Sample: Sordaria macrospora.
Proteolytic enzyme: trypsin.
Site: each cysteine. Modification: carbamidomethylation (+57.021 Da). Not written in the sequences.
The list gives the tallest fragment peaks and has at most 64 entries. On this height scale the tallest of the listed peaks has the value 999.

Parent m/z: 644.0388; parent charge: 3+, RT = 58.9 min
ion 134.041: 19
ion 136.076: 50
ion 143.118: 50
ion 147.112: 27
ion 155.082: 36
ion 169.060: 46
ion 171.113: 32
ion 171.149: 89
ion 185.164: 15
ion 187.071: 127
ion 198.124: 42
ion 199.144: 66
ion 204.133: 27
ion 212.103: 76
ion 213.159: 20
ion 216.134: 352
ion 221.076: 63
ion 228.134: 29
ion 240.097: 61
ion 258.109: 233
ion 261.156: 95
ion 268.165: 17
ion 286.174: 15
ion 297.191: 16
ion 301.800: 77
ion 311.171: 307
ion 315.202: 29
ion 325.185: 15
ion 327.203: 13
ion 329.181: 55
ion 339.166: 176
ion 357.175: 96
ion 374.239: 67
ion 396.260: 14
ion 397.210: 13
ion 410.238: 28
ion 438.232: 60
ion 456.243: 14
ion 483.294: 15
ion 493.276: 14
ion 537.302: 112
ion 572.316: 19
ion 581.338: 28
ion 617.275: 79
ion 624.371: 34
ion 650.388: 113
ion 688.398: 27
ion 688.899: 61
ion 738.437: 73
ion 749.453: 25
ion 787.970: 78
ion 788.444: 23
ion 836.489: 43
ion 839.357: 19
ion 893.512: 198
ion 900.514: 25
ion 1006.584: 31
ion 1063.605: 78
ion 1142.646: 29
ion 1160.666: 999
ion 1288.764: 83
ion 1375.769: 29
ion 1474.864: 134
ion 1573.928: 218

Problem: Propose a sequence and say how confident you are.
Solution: EGAVVVSKPGIGSVLYLGGK
Posterior probability: 0.99

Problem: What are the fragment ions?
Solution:
1160.666 → y12
216.134 → internal SK
258.109 → b3
1573.928 → y16
893.512 → y9
339.166 → b4-H2O
1474.864 → y15
187.071 → b2
650.388 → y6
537.302 → y5
357.175 → b4
261.156 → y3
171.149 → internal VV-CO
1288.764 → y13
1063.605 → y11
374.239 → y4
199.144 → internal VV
240.097 → b3-H2O
688.899 → b15-NH3²⁺
438.232 → b5-H2O
329.181 → a4
136.076 → immonium Y
143.118 → internal AV-CO
169.060 → b2-H2O
836.489 → y8
198.124 → internal SK-H2O
155.082 → internal PG
171.113 → internal AV
1006.584 → y10
315.202 → internal VSK
228.134 → internal GAV
1375.769 → y14
1142.646 → y12-H2O
410.238 → y8-NH3²⁺
204.133 → y2
688.398 → y14²⁺
147.112 → y1
749.453 → y7
213.159 → internal VL
572.316 → y12-NH3²⁺
268.165 → internal PGI
297.191 → internal VSK-H2O
286.174 → internal VVS
325.185 → internal PGIG
185.164 → internal VL-CO
396.260 → internal KPGI
456.243 → b5
327.203 → internal GAVV

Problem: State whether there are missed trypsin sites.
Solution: No site was missed.